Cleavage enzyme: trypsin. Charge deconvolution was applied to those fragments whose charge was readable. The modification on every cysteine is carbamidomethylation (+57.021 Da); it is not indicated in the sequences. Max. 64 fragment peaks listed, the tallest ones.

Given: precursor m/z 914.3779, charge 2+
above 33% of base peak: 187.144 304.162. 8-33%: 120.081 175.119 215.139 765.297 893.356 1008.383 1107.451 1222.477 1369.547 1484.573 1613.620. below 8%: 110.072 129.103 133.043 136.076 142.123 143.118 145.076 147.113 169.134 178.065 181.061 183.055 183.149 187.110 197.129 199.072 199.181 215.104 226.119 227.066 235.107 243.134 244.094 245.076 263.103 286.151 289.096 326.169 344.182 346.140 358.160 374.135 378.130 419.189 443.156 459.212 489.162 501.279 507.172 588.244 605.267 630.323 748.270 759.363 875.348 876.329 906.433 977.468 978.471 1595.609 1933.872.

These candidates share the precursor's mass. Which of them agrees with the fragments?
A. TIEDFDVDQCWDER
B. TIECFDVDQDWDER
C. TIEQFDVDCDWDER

Option A: TIEDFDVDQCWDER. Matched fragment ions of the b and y series: 15 for A, 8 for B and 8 for C.

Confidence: high
Assignments: {"175.119": "y1", "304.162": "y2", "419.189": "y3", "605.267": "y4", "765.297": "y5", "893.356": "y6", "1008.383": "y7", "1107.451": "y8", "1222.477": "y9", "1369.547": "y10", "1484.573": "y11", "1613.620": "y12", "215.139": "b2", "344.182": "b3", "459.212": "b4", "286.151": "y2-H2O", "588.244": "y4-NH3", "748.270": "y5-NH3", "875.348": "y6-H2O", "876.329": "y6-NH3", "1595.609": "y12-H2O", "197.129": "b2-H2O", "326.169": "b3-H2O", "187.144": "a2", "215.104": "DV internal", "227.066": "ED-H2O internal", "235.107": "DF-CO internal", "243.134": "IE internal", "244.094": "DQ internal", "245.076": "ED internal", "263.103": "DF internal", "289.096": "QC internal", "358.160": "IED internal", "378.130": "DFD internal", "507.172": "EDFD internal", "120.081": "F immonium", "133.043": "C(cam) immonium"}